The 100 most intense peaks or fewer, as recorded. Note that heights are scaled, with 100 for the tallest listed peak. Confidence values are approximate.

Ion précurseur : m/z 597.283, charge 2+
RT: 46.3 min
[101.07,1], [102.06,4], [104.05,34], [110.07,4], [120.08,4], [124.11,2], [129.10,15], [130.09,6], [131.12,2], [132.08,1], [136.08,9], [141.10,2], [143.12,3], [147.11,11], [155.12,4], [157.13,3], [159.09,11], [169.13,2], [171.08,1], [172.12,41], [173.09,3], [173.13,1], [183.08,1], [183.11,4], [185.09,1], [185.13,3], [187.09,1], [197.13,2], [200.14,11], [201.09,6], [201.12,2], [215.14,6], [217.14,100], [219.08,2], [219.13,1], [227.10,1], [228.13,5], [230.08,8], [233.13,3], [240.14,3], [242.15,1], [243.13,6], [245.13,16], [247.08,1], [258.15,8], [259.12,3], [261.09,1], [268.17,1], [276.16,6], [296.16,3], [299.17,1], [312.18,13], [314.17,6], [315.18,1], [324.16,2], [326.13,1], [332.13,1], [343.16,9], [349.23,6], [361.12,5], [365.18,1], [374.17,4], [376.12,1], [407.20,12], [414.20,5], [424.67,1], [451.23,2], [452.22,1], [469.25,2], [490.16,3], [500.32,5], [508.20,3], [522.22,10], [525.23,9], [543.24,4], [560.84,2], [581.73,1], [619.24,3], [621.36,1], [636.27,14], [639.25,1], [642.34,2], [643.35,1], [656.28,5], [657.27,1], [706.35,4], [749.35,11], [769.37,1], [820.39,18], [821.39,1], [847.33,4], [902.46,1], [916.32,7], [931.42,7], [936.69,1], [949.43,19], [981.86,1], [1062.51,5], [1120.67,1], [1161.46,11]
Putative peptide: MLEALNDMEK (high)
Mods: none
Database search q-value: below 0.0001
Measured neutral mass: 1192.551 Da
Explained peaks: 147.11 is y(1) | 276.16 is y(2) | 407.20 is y(3) | 522.22 is y(4) | 636.27 is y(5) | 749.35 is y(6) | 820.39 is y(7) | 949.43 is y(8) | 1062.51 is y(9) | 245.13 is b(2) | 374.17 is b(3) | 129.10 is y(1)-18 | 130.09 is y(1)-17 | 258.15 is y(2)-18 | 619.24 is y(5)-17 | 931.42 is y(8)-18 | 217.14 is a(2) | 157.13 is int(AL-28) | 173.09 is int(EA-28) | 183.08 is int(EA-18) | 185.13 is int(AL) | 200.14 is int(LN-28) | 201.09 is int(EA) | 215.14 is int(LE-28) | 219.08 is int(DM-28) | 228.13 is int(LN) | 230.08 is int(ND) | 243.13 is int(LE) | 247.08 is int(DM) | 261.09 is int(ME) | 296.16 is int(LEA-18) | 299.17 is int(ALN) | 314.17 is int(LEA) | 343.16 is int(LND) | 361.12 is int(NDM) | 376.12 is int(DME) | 414.20 is int(ALND) | 490.16 is int(NDME) | 102.06 is E immonium | 104.05 is M immonium | 315.18 is int(LEA) M+1 | 821.39 is y(7) M+1

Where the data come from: Recorded for this sample: material: cell pellet. Proteolysis was carried out with trypsin. The measurements were made on Q Exactive.